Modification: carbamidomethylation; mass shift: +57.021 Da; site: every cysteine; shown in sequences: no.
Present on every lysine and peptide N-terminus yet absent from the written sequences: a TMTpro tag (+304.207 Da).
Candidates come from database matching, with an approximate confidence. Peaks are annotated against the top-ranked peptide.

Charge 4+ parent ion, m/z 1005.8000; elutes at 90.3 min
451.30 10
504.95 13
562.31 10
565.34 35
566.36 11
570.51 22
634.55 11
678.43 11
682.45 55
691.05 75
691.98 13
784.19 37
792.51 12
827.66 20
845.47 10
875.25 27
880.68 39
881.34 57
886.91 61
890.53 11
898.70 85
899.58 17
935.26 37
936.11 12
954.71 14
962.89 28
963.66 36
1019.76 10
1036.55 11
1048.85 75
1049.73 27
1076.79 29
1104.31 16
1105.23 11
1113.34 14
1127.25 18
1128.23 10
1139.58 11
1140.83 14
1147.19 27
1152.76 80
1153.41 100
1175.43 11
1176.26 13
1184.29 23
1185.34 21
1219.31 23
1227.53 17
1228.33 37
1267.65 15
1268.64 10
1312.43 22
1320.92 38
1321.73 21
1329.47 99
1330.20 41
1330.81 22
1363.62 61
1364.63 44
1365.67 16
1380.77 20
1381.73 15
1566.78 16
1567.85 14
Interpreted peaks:
y1: 451.30
y2: 565.34
y2+i: 566.36
y3: 678.43
y9^2: 682.45
y4: 792.51
b6-18: 845.47
y10^2: 898.70
b14^2: 935.26
y12^2: 1019.76
y6: 1036.55
b16^2: 1048.85
y13^2: 1076.79
b17-18^2: 1104.31
b17^2: 1113.34
y14^2: 1127.25
b8: 1139.58
y15^2: 1184.29
y16^2: 1227.53
b9: 1267.65
b9+i: 1268.64
y17^2: 1320.92
b18^2: 1329.47
y9: 1363.62
y9+i: 1364.63
b10: 1380.77
b10+i: 1381.73
b11: 1566.78
b11+i: 1567.85
Sequence: LLTGSSYLQLWSNTNLEKPTEDENLNK [0.99]
Mods: only the fixed ones
Formula: C160[13C]21H290N38[15N]6O57
Calculated mass: 4019.1673 Da
Mass error: +0.9 ppm
Share of listed intensity explained: 45%
Measured neutral mass: 4019.171 Da
Residues whose order the peaks leave open: L1-L8, P19-E21, D22-E23

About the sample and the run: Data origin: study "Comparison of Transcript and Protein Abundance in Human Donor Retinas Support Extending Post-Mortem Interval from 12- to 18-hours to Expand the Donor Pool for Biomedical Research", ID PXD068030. Sample organism: Homo sapiens. Sample details: material: retina (macular punch inferior to fovea); mixed in multiplex: post-mortem interval 12 h and 18 h, 7 donors; fraction: high pH fraction 35% acetonitrile. Digestion enzyme: trypsin. Acquisition details: instrument Orbitrap Eclipse, fragmentation CID. MS2 resolution: low (0.5 m/z tolerance).